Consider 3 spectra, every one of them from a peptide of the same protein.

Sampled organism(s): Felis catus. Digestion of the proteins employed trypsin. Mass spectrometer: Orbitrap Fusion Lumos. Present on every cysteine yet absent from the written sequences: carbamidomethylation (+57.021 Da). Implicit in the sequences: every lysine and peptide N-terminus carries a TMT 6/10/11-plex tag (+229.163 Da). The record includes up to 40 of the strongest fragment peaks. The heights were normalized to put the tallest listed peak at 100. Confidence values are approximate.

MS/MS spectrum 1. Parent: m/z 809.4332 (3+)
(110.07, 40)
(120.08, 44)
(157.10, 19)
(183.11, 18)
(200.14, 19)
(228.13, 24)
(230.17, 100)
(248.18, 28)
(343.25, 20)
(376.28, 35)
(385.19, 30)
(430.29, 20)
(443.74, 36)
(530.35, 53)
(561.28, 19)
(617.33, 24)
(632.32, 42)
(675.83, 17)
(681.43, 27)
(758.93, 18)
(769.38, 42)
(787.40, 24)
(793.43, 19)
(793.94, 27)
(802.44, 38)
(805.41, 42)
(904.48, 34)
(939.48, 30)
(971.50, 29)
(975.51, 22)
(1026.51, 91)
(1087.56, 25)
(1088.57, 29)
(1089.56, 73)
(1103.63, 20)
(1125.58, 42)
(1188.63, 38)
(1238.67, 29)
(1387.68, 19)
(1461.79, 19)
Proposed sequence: CLNSTVAGGVLVSGLHASMAPR, fairly confident, 95%
Assignments: immonium H = 110.07, internal-GV = 157.10, internal-LN-CO = 200.14, internal-LN = 228.13, intact tag = 230.17, y7++ = 385.19, y5 = 561.28, b3 = 617.33, y6 = 632.32, y7 = 769.38, b5-H2O = 787.40, y17-H2O++ = 802.44, b5 = 805.41, b6 = 904.48, y9 = 939.48, b7 = 975.51, y10 = 1026.51, b9 = 1089.56, y11 = 1125.58, b10 = 1188.63, y12 = 1238.67

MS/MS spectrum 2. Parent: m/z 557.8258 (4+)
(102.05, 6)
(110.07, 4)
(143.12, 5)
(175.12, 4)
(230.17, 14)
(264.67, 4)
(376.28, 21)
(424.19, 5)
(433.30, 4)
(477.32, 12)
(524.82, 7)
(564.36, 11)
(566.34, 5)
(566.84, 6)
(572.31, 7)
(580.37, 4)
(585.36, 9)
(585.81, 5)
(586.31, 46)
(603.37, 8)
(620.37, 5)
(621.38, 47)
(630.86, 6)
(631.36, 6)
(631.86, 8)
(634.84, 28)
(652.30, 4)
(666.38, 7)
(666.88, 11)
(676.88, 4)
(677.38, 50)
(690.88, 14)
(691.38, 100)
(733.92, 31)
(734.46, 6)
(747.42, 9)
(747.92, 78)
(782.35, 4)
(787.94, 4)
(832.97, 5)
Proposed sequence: ALCPSRQEPLLIGSTK, confident, 99%
Assignments: immonium E = 102.05, intact tag = 230.17, y1 = 376.28, y2 = 477.32, y3 = 564.36, y9-NH3++ = 585.36, b8++ = 586.31, y4-H2O = 603.37, y4 = 621.38, b9++ = 634.84, b10++ = 691.38, y5 = 734.46, b11++ = 747.92, b13++ = 832.97

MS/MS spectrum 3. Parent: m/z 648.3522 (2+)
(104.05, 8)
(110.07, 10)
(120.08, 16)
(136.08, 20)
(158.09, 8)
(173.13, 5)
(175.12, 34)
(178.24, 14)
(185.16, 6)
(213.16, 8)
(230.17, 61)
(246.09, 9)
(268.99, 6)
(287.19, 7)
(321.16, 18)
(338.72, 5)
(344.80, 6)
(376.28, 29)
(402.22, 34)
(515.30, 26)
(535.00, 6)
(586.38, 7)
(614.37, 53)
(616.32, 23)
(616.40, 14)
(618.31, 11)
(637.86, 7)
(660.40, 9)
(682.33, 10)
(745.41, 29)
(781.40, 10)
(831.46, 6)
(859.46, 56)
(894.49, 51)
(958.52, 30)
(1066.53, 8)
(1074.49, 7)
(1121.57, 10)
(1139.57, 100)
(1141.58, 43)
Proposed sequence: GDLVMNVYR, confident, 99%
Assignments: immonium M = 104.05, immonium Y = 136.08, y1-NH3 = 158.09, y1 = 175.12, internal-LV-CO = 185.16, internal-LV = 213.16, intact tag = 230.17, internal-MN = 246.09, b1 = 287.19, y2-NH3 = 321.16, b2 = 402.22, b3 = 515.30, a4 = 586.38, b4 = 614.37, y5 = 682.33, b5 = 745.41, y6 = 781.40, a6 = 831.46, b6 = 859.46, y7 = 894.49, b7 = 958.52

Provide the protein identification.
Fatty acid synthase (FASN, A0ABI7YDG3).